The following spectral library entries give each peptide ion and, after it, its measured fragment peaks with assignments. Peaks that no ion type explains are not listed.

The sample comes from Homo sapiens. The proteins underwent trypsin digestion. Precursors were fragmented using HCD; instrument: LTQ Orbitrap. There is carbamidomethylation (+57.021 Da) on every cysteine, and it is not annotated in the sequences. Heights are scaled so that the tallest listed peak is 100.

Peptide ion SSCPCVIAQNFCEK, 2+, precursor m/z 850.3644
133.044/73% "imm. C(cam)"
258.093/36% "internal-CP"
317.093/43% "b3-H2O"
357.160/33% "internal-PCV"
436.185/17% "y3"
470.245/15% "internal-PCVI"
683.321/64% "y11^2"
697.301/22% "y5"
763.342/18% "y12^2"
825.362/29% "y6"
896.394/90% "y7"
1009.480/100% "y8"
1108.551/42% "y9"
1268.598/12% "y10"
1365.638/77% "y11"
Reliability: secure

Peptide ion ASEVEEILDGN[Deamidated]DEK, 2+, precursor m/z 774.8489
147.114/27% "y1"
270.109/94% "b3-H2O"
276.159/31% "y2"
288.122/66% "b3"
391.183/29% "y3"
563.236/97% "y5"
645.277/31% "b6"
678.265/99% "y6"
791.349/100% "y7"
904.442/47% "y8"
1033.478/39% "y9"
1162.511/97% "y10"
Reliability: secure

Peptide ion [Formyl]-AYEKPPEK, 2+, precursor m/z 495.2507
129.103/74% "y1-H2O"
130.087/28% "y1-NH3"
136.076/100% "imm. Y"
147.113/43% "y1"
235.109/11% "a2"
245.093/4% "b2-H2O"
258.146/8% "y2-H2O"
263.104/18% "b2"
265.119/5% "internal-YE-CO"
293.114/6% "internal-YE"
324.157/9% "internal-PPE"
355.199/10% "y3-H2O"
373.209/14% "y3"
392.147/5% "b3"
445.737/11% "y7^2"
452.253/17% "y4-H2O"
470.264/98% "y4"
502.231/4% "b4-H2O"
520.245/6% "b4"
580.348/6% "y5-H2O"
598.358/37% "y5"
617.296/10% "b5"
709.393/10% "y6-H2O"
727.402/32% "y6"
843.398/9% "b7"
Reliability: probable